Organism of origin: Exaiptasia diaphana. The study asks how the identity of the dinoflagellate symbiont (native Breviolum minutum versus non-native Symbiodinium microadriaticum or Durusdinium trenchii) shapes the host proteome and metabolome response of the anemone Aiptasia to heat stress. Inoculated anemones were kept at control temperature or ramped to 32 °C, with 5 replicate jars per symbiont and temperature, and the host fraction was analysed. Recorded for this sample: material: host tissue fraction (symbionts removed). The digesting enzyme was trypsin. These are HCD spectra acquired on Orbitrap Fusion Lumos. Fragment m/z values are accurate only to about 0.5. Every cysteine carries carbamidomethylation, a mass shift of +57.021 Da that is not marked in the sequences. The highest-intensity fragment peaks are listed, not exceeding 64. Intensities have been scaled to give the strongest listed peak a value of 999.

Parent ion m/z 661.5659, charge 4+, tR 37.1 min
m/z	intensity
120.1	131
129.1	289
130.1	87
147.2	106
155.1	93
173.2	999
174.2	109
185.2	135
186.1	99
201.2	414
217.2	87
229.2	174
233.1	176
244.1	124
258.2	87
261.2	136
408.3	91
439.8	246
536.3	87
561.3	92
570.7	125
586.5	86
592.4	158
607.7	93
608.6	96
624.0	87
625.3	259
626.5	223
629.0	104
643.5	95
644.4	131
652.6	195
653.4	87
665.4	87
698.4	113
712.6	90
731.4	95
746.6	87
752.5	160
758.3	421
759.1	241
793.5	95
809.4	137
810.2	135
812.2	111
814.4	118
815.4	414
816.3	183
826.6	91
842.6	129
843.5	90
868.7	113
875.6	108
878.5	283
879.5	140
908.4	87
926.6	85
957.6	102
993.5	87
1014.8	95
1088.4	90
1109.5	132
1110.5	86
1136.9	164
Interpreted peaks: {"147.2": "y1", "261.2": "y2", "408.3": "y3", "536.3": "y4", "665.4": "y5", "793.5": "y6", "908.4": "y7", "624.0": "y10++", "652.6": "y11++", "1014.8": "y17++", "1088.4": "y18++", "1136.9": "y19++", "758.3": "y19+++", "815.4": "y21+++", "201.2": "b2", "258.2": "b3", "731.4": "b7", "812.2": "b15++", "868.7": "b16++", "129.1": "y1-H2O", "244.1": "y2-NH3", "173.2": "a2", "120.1": "imm(F)"}
Candidates, best first:
- TVGNPFDKNTEHGPQIDQEQFNK - 99%
Modified residues: none
Calculated mass: 2642.2361 Da
Precursor mass error: -0.6 ppm
Organism: Exaiptasia diaphana
Observed mass: 2642.234 Da
Order not fixed by the main ion series: T1-V2, K8-H12, P14-Q15